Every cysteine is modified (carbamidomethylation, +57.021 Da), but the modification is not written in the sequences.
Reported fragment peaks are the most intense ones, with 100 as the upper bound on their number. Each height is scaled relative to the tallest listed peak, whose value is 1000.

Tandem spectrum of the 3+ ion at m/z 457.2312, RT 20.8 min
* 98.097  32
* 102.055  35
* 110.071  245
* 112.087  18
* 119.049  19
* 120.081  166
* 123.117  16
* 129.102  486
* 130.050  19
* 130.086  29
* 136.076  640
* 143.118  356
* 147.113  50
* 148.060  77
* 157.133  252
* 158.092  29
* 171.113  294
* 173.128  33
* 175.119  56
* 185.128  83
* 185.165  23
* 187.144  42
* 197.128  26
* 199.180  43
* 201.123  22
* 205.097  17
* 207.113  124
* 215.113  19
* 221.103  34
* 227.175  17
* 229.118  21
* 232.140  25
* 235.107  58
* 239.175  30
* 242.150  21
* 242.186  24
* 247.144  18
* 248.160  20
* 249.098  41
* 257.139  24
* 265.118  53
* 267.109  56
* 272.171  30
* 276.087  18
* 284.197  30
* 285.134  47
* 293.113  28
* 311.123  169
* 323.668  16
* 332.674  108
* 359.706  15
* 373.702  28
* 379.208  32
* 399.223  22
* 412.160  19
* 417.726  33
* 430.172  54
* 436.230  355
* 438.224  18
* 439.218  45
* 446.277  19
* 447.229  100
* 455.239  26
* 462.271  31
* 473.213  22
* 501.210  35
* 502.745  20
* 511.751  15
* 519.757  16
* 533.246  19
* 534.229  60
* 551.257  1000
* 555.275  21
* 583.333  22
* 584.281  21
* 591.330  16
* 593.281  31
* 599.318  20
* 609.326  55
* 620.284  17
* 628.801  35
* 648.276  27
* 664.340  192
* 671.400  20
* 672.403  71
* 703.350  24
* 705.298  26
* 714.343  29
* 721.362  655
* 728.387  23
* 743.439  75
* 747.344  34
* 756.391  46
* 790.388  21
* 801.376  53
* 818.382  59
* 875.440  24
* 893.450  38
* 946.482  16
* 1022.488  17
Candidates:
* LAYEHFGLKYE (prob. 0.99)
PTMs: none | Error: +0.3 ppm | Share of listed intensity explained: 31% | Cleavages seen: 10 of 10 | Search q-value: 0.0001 | Source protein: Holliday junction branch migration complex subunit RuvB (ruvB, A3DBU4) | Residues whose order the peaks leave open: none
Fragment annotation:
102.055: immonium E
110.071: immonium H
120.081: immonium F
130.050: y1-H2O
136.076: immonium Y
148.060: y1
157.133: a2
185.128: b2
293.113: y2-H2O
311.123: y2
412.160: internal YEH-H2O
430.172: internal YEH
438.224: y7-H2O²⁺
439.218: y3
446.277: internal FGLK
447.229: y7²⁺
455.239: internal HFGL
462.271: internal GLKY
501.210: internal AYEH
502.745: y8-H2O²⁺
511.751: y8²⁺
584.281: y9-H2O²⁺
593.281: y9²⁺
609.326: y5
620.284: y10-NH3²⁺
628.801: y10²⁺
756.391: y6
790.388: a7
818.382: b7
875.440: y7-H2O
893.450: y7
1022.488: y8

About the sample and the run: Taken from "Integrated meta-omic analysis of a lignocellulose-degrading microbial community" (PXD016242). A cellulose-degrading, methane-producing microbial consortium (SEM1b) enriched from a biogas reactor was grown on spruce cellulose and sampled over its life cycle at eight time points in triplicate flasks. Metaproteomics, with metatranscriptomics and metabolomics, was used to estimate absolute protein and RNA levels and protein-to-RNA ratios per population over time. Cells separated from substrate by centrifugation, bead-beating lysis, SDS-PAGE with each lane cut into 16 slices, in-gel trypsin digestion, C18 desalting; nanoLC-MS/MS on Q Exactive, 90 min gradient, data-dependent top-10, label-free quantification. Experimental condition: organism: SEM1b microbial consortium (Ruminiclostridium thermocellum, Coprothermobacter proteolyticus, Methanothermobacter thermautotrophicus and others); material: cells from culture; medium: spruce cellulose medium; time: 13 h. Protein cleavage by trypsin. Instrument: Q Exactive, HCD.